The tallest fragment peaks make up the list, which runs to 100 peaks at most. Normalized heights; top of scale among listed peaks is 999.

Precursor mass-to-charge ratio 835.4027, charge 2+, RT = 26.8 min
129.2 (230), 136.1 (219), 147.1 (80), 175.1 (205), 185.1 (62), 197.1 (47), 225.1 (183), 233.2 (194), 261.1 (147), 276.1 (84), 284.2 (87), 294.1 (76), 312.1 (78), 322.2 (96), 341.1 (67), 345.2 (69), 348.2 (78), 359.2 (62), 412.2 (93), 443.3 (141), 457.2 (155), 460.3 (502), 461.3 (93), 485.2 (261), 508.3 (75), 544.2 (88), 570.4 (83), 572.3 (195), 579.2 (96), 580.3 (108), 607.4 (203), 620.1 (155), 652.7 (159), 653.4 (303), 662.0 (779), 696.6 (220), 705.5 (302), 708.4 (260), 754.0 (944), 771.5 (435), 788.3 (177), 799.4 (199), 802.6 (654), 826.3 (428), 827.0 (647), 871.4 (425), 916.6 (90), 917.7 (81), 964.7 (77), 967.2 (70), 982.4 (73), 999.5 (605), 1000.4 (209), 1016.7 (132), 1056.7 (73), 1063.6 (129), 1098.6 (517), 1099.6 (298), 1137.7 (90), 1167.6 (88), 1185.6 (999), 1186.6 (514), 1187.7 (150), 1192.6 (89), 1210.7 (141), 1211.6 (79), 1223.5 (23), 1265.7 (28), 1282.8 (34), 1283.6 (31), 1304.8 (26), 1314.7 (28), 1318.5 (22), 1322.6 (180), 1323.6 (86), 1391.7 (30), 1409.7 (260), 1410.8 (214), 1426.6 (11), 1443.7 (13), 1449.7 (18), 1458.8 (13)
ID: YPSHSVQYTFPSTR
Assignment confidence: confident
Modifications: none
Molecular formula: C76H108N20O23
Monoisotopic mass: 1668.7896 Da
Error: +0.7 ppm
Explained intensity: 69%
Backbone bonds with an ion: 12 of 13
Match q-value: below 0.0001
Organism: Mus musculus
Neutral mass: 1668.791 Da
Residues whose order the peaks leave open: P11-S12
Ions assigned: 175.1 [y1 +R], 276.1 [y2 +T], 460.3 [y4 +PS], 607.4 [y5 +F], 708.4 [y6 +T], 871.4 [y7 +Y], 999.5 [y8 +Q], 1098.6 [y9 +V], 1185.6 [y10 +S], 1322.6 [y11 +H], 662.0 [y11^2], 1409.7 [y12 +S], 705.5 [y12^2], 754.0 [y13^2 +P], 261.1 [b2 +YP], 348.2 [b3 +S], 485.2 [b4 +H], 572.3 [b5 +S], 799.4 [b7 +VQ], 1063.6 [b9 +YT], 1210.7 [b10 +F], 345.2 [y3-H2O], 443.3 [y4-NH3], 982.4 [y8-NH3], 1167.6 [y10-H2O], 1304.8 [y11-H2O], 1391.7 [y12-H2O], 696.6 [y12-H2O^2], 653.4 [b6-H2O], 1192.6 [b10-H2O], 233.2 [a2], 457.2 [a4], 544.2 [a5], 826.3 [precursor-H2O^2], 461.3 [y4 isotope], 1000.4 [y8 isotope], 1099.6 [y9 isotope], 1186.6 [y10 isotope], 1211.6 [b10 isotope], 1323.6 [y11 isotope], 1410.8 [y12 isotope]

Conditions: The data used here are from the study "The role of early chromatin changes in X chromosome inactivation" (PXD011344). The sample comes from Mus musculus. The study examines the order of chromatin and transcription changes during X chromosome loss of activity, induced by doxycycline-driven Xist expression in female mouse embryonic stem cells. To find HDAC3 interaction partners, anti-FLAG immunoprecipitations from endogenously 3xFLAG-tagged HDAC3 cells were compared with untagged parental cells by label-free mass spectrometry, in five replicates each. Nuclear extracts, anti-FLAG M2 magnetic bead IP, on-bead trypsin/LysC digestion, C18 StageTip desalting; nano-LC on 50 cm C18 column, 100 min gradient, Orbitrap Fusion with HCD fragmentation and ion trap MS2; label-free quantification. Sample conditions: strain: TX1072 female embryonic stem cell line or derived clone; material: embryonic stem cell nuclear extract; extract: anti-FLAG immunoprecipitation, on-bead digest. Cleaved with trypsin. Spectra from Orbitrap Fusion, fragmentation method HCD. The fragment scans are low resolution (about ±0.5 m/z).